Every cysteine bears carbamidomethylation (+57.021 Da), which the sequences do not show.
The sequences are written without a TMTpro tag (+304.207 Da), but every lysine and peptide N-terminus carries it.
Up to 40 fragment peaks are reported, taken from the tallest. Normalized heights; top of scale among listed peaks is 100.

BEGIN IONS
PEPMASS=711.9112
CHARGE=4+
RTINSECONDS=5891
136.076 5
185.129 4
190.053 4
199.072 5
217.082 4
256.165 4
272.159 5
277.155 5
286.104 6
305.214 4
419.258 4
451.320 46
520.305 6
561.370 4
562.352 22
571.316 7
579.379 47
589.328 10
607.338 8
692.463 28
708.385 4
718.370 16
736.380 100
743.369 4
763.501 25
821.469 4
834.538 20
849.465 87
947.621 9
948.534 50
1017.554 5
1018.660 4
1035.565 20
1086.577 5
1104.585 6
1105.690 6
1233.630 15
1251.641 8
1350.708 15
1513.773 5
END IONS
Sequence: NTSELVSSEVYLLSALAALQK (prob. 99%)
PTMs: only the fixed ones | Monoisotopic mass: 2843.6141 Da | Mass error: +0.6 ppm | Intensity explained: 96% | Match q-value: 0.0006 | Order not shown by the fragments: S8-E9
Peak annotations: b4 at 736.380; b5 at 849.465; b6 at 948.534; y2 at 579.379; y1 at 451.320; y3 at 692.463; y4 at 763.501; y2-NH3 at 562.352; y5 at 834.538; b7 at 1035.565; b4-H2O at 718.370; b10 at 1350.708; b9-H2O at 1233.630; b3-H2O at 589.328; y6 at 947.621; b3 at 607.338; b9 at 1251.641; b8-H2O at 1104.585; y8 at 1105.690; b2 at 520.305; Y immonium at 136.076; b7-H2O at 1017.554; internal SE-H2O at 199.072; internal LSA at 272.159; b11 at 1513.773; internal YL at 277.155; y2-H2O at 561.370; a5 at 821.469; tag ion at 305.214; b1 at 419.258; a4 at 708.385; internal SE at 217.082; y7 at 1018.660; internal ALA at 256.165; internal AL at 185.129

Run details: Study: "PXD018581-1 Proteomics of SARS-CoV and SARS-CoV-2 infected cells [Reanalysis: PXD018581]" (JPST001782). The digest was prepared with trypsin. Acquisition was done on Q Exactive HF-X.